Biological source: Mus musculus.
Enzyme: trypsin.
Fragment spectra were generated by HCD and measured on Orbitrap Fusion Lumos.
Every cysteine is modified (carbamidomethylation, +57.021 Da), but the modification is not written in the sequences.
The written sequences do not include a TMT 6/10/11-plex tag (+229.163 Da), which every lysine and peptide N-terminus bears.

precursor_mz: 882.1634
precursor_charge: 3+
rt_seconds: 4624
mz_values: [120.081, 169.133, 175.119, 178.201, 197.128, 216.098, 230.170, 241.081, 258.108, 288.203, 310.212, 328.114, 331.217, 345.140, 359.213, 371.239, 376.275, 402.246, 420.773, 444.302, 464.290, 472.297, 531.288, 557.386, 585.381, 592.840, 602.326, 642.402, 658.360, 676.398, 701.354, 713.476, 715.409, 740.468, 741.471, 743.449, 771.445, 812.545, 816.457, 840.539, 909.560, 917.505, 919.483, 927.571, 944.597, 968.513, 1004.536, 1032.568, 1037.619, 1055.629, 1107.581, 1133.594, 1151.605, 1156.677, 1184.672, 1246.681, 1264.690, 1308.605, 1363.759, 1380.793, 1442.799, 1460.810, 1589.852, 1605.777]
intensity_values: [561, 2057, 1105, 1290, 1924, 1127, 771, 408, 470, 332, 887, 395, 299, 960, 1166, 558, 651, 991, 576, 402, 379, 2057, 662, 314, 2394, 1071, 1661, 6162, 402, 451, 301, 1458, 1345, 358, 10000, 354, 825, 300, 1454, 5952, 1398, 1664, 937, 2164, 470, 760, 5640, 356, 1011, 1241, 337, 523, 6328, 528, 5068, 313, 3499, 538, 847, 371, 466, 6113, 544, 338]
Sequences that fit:
1. EIIGVVSQEPVLFSTTIAENIR [0.99]
PTMs: only the fixed ones | Elemental formula: C116[13C]4H199N28[15N]O37 | Share of listed intensity explained: 88% | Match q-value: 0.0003 | Organism: Mus musculus | Neutral mass: 2643.468 Da
Assignments: y1 at 175.119, y2 at 288.203, y3 at 402.246, y4 at 531.288, y5 at 602.326, y6 at 715.409, y7 at 816.457, y8 at 917.505, y9 at 1004.536, y10 at 1151.605, y11 at 1264.690, y12 at 1363.759, y13 at 1460.810, y14 at 1589.852, b1 at 359.213, b2 at 472.297, b3 at 585.381, b4 at 642.402, b5 at 741.471, b6 at 840.539, b7 at 927.571, b8 at 1055.629, b9 at 1184.672, b11 at 1380.793, y10-H2O at 1133.594, y11-H2O at 1246.681, y13-H2O at 1442.799, b7-H2O at 909.560, b8-H2O at 1037.619, a1 at 331.217, a2 at 444.302, a3 at 557.386, a5 at 713.476, a6 at 812.545, a9 at 1156.677, int. PV-CO at 169.133, int. PV at 197.128, int. SQ at 216.098, int. QE at 258.108, int. PVL at 310.212, int. SQE at 345.140, immonium F at 120.081, whole tag at 230.170